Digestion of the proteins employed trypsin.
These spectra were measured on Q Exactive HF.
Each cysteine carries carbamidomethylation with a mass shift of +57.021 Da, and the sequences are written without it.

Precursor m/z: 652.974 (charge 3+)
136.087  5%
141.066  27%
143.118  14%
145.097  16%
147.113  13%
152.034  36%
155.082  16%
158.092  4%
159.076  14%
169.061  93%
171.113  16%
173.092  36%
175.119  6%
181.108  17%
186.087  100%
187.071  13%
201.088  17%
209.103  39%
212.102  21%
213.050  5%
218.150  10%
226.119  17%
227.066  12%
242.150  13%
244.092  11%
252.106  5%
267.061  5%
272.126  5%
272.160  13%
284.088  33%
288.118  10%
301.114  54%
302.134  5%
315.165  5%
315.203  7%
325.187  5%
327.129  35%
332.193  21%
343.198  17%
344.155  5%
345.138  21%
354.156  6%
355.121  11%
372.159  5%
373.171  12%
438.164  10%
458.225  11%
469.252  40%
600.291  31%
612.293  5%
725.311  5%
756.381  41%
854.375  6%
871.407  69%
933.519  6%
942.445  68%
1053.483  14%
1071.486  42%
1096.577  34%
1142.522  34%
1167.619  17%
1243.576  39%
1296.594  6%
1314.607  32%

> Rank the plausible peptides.
GQDATGIATAEAN(deam)GVMHNAK
Confidence: firm

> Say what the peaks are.
147.11 → y1 +K
218.15 → y2 +A
332.19 → y3 +N
469.25 → y4 +H
600.29 → y5 +M
756.38 → y7 +GV
871.41 → y8 +N(deam)
942.45 → y9 +A
1071.49 → y10 +E
1142.52 → y11 +A
1243.58 → y12 +T
1314.61 → y13 +A
186.09 → b2 +GQ
301.11 → b3 +D
315.17 → y3-NH3
854.38 → y8-NH3
1053.48 → y10-H2O
1296.59 → y13-H2O
169.06 → b2-NH3
284.09 → b3-NH3
355.12 → b4-NH3
158.09 → a2
141.07 → int(TG-H2O)
143.12 → int(GI-CO)
145.10 → int(AT-CO)
155.08 → int(AT-H2O)
159.08 → int(TG)
171.11 → int(GI)
173.09 → int(AT)
187.07 → int(DA)
201.09 → int(AE)
242.15 → int(GIA)
244.09 → int(QD)
252.11 → int(HN)
272.13 → int(AEA)
272.16 → int(TGI)
288.12 → int(DAT)
302.13 → int(TAE)
343.20 → int(ATGI)
345.14 → int(DATG)
373.17 → int(ATAE)